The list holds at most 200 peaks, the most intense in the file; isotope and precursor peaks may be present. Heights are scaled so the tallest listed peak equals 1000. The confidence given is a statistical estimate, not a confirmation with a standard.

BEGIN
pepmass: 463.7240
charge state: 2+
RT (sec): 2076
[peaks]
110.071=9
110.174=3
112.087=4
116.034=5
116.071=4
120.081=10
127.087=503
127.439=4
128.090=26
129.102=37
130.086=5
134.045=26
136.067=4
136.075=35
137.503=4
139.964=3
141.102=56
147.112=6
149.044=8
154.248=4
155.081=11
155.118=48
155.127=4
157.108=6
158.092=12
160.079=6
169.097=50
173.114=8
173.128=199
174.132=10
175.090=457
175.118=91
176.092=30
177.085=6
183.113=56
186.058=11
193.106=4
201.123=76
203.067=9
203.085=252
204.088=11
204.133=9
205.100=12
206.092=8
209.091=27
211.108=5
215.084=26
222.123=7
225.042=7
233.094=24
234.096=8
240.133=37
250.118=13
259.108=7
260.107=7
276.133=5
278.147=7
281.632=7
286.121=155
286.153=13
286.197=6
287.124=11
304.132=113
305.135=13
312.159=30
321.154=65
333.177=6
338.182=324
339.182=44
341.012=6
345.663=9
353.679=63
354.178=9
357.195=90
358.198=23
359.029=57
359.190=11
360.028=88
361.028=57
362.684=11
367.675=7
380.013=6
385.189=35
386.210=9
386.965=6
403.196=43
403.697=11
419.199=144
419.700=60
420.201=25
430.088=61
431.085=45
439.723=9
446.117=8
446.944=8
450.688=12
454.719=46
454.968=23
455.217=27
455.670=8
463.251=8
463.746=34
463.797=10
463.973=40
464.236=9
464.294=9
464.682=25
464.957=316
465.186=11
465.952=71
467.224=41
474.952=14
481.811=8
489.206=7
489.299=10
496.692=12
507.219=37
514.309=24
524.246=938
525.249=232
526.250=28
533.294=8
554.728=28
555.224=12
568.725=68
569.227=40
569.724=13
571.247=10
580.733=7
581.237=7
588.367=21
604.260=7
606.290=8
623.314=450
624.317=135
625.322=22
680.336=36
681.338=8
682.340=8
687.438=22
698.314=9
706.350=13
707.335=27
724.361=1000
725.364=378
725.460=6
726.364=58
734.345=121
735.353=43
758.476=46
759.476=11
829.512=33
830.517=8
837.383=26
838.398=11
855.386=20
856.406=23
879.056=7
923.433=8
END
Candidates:
  AMTVGEYR: secure, 99%
Formula: C39H63N11O13S
Precursor error: +0.7 ppm
Share of listed intensity explained: 68%
Precursor neutral mass: 925.433 Da
Stretches of unproven order: A1-M2
Peak labels:
175.118	y_1 +R
338.182	y_2 +Y
467.224	y_3 +E
524.246	y_4 +G
623.314	y_5 +V
312.159	y_5^2+
724.361	y_6 +T
362.684	y_6^2+
203.085	b_2 +AM
304.132	b_3 +T
403.196	b_4 +V
157.108	y_1-18
158.092	y_1-17
321.154	y_2-17
507.219	y_4-17
606.290	y_5-17
706.350	y_6-18
707.335	y_6-17
353.679	y_6-18^2+
837.383	y_7-18
419.199	y_7-18^2+
286.121	b_3-18
385.189	b_4-18
175.090	a_2
454.719	precursor-18^2+
173.128	TV-28 internal
183.113	TV-18 internal
201.123	TV internal
205.100	MT-28 internal
215.084	MT-18 internal
233.094	MT internal
112.087	R-17 immonium
136.075	Y immonium
174.132	TV-28 internal isotope
176.092	a_2 isotope
204.088	b_2 isotope
234.096	MT internal isotope
287.124	b_3-18 isotope
305.135	b_3 isotope
339.182	y_2 isotope
354.178	y_6-18^2+ isotope
419.700	y_7-18^2+ isotope
420.201	y_7-18^2+ 2nd isotope
455.217	precursor-18^2+ isotope
525.249	y_4 isotope
526.250	y_4 2nd isotope
624.317	y_5 isotope
625.322	y_5 2nd isotope
725.364	y_6 isotope
726.364	y_6 2nd isotope

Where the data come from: Species: Homo sapiens. Peptides were generated by digestion with trypsin. Fragmented using HCD.